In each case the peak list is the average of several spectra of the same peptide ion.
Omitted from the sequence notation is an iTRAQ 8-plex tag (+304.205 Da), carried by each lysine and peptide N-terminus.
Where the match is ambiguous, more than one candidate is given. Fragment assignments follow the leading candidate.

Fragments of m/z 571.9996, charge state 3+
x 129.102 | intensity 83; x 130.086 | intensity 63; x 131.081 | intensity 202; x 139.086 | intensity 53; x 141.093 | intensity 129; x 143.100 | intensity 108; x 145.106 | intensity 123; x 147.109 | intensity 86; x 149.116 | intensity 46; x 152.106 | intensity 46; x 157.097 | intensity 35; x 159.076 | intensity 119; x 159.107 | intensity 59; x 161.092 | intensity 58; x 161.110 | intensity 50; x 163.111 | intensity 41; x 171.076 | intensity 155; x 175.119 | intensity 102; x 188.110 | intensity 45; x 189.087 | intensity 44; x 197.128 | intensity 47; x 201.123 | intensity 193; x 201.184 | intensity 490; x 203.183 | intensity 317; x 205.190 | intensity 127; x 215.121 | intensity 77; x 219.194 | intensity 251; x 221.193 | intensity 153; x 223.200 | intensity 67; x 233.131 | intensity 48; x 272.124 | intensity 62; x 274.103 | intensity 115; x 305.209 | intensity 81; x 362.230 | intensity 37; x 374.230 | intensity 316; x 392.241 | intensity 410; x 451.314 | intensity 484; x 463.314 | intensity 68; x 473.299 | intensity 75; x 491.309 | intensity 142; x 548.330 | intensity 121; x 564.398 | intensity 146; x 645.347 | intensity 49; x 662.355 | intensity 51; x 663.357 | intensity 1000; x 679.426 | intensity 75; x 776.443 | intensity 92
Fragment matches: 663.357 b4, 451.314 y1, 392.241 b1, 564.398 y2, 491.309 b2, 548.330 b3, 274.103 int(SAD), 776.443 b5, 305.209 tag ion, 473.299 b2-H2O, 679.426 y3, 463.314 a2, 272.124 int(VGD), 645.347 b4-H2O
Match: SVGDLTSADLK [very strong]
Modified residues: only the fixed ones
Molecular formula: C60[13C]14H128N18[15N]2O25
Intensity explained: 43%
Bonds covered: 8 of 10
Protein match: Phosphoglycerate kinase 1, chloroplastic (PGK1, Q9LD57)
Species: Arabidopsis thaliana
Residues the ladder does not order: T6-A8

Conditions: This sample is of Arabidopsis thaliana origin. Fragmentation mode: HCD.